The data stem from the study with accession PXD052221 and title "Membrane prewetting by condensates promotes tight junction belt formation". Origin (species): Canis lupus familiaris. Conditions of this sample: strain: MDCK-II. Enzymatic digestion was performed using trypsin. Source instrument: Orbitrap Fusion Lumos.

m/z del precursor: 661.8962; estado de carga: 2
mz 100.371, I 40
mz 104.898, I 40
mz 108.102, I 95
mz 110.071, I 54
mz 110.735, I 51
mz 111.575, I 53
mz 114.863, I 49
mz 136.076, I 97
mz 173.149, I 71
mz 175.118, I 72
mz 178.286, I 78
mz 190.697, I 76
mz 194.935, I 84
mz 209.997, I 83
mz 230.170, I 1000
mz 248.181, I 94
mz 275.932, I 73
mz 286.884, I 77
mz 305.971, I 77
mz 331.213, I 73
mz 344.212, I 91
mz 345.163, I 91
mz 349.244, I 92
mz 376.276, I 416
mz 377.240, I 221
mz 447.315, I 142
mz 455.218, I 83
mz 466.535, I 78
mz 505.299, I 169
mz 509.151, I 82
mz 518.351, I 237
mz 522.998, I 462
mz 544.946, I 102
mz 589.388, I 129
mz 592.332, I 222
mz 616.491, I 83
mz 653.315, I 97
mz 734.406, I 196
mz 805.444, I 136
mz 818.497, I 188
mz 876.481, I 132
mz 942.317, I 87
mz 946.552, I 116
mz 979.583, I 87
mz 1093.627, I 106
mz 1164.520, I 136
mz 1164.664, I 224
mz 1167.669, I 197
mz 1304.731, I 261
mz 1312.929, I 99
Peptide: (tmt)-FQSAAAAAK(tmt) (prob. 0.99)
Matched intensity: 48%; Bond coverage: 7 of 8; Observed mass: 1321.778 Da; Order not fixed by the main ion series: none
Fragment annotation:
mz,ion
230.170,tag ion
349.244,a1
376.276,y1
377.240,b1
447.315,y2
505.299,b2
518.351,y3
589.388,y4
592.332,b3
734.406,b5
805.444,b6
818.497,y7
876.481,b7
946.552,y8